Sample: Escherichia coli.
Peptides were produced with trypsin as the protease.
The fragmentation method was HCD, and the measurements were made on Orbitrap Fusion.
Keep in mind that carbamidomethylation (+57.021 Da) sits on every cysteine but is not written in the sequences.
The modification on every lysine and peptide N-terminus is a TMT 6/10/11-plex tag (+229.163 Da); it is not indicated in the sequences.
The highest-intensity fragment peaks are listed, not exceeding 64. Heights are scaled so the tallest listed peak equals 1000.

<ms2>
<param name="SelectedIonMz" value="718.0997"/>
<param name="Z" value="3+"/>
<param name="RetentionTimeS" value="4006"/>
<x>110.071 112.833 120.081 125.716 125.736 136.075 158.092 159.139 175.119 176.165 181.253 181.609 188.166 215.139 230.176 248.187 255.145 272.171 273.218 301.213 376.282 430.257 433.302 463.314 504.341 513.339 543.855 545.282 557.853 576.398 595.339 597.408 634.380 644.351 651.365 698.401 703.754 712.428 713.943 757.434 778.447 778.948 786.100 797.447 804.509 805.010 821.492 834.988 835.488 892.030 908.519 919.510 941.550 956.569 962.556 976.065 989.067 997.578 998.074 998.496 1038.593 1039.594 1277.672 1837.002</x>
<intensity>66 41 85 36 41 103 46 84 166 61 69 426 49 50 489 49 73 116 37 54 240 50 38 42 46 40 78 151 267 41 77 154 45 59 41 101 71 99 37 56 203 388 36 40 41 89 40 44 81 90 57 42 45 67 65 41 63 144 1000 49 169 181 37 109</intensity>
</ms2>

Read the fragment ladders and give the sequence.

At charge 3+, a precursor m/z of 718.0997 gives a neutral mass of 2151.277 Da.

The y-ion series, read from the C-terminus, with a start of 19.018 (water plus a proton):
y1 175.119: +156.101 = R
y2 272.171: +97.052 = P
y? 597.408: +325.237 = a gap, left open
y? 712.428: +115.020 = D
y? 941.550: +229.122 = tentatively Q + T, order unknown
y? 1038.593: +97.043 = P
What is left from the last y ion to MH+: 1113.69 = a gap, left open

We read the b series from the N-terminus, starting from a proton (1.007):
b1 301.213: +300.206 = A with the terminal +229.16
b2 430.257: +129.044 = E
b3 545.282: +115.025 = D
b4 644.351: +99.069 = V
b5 757.434: +113.083 = L/I

Between the cleavages of b 757.434 and y 1038.593, by the precursor mass: 357.26 = K(+229.16)

Reading, N- to C-terminus: AEDVLKP<229.122>D<325.237>PR (unresolved stretches are given as masses). Each L may be isoleucine.

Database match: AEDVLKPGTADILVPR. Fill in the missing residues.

GTA weighs 229.106, for the gap of 229.122.
ILV weighs 325.237, for the gap of 325.237.
Peptide mass: 2151.267 Da (calculated).

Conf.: 0.99
Peak annotations: 158.09 y_1-NH3; 175.12 y_1; 255.15 y_2-NH3; 272.17 y_2; 273.22 a_1; 301.21 b_1; 430.26 b_2; 545.28 b_3; 557.85 b_6^2; 597.41 y_5; 644.35 b_4; 712.43 y_6; 757.43 b_5; 778.45 b_11^2; 804.51 y_13^2; 834.99 b_12^2; 835.49 b_12^2 M+1; 941.55 y_9; 1038.59 y_10; 1039.59 y_10 M+1